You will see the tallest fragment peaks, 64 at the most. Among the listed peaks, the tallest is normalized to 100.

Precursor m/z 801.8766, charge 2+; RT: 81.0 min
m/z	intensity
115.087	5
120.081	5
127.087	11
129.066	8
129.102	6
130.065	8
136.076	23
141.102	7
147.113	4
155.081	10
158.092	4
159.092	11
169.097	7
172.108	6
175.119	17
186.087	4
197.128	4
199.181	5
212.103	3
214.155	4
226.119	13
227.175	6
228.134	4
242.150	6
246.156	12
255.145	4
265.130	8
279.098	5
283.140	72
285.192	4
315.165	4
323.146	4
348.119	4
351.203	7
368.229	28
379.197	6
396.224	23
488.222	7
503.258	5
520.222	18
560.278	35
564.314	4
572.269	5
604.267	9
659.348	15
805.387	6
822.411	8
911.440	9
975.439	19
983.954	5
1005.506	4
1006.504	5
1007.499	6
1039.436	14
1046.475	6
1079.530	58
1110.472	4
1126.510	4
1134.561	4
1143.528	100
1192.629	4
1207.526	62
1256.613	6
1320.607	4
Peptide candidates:
  GPQLPAPNM[Oxidation]LM[Oxidation]MDR (tentative, 50%)
  GPQLPAPNM[Oxidation]LMM[Oxidation]DR (speculative, 25%)
  GPQLPAPNMLM[Oxidation]M[Oxidation]DR (speculative, 15%)
Measured neutral mass: 1601.739 Da
What each peak is, taking the likeliest candidate:
* 127.087 = a2
* 155.081 = b2
* 158.092 = y1-NH3
* 175.119 = y1
* 255.145 = a3
* 265.130 = b3-H2O
* 283.140 = b3
* 368.229 = a4
* 379.197 = b4-NH3
* 396.224 = b4
* 488.222 = y8-CH4SO++
* 520.222 = y8++
* 564.314 = b6
* 572.269 = y10-CH4SO++
* 604.267 = y10++
* 975.439 = y8-CH4SO
* 1039.436 = y8
* 1046.475 = y9-CH4SO
* 1110.472 = y9
* 1143.528 = y10-CH4SO
* 1207.526 = y10
* 1256.613 = y11-CH4SO
* 1320.607 = y11

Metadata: Proteolysis was carried out with trypsin. Fragmentation: HCD; instrument: Q Exactive HF.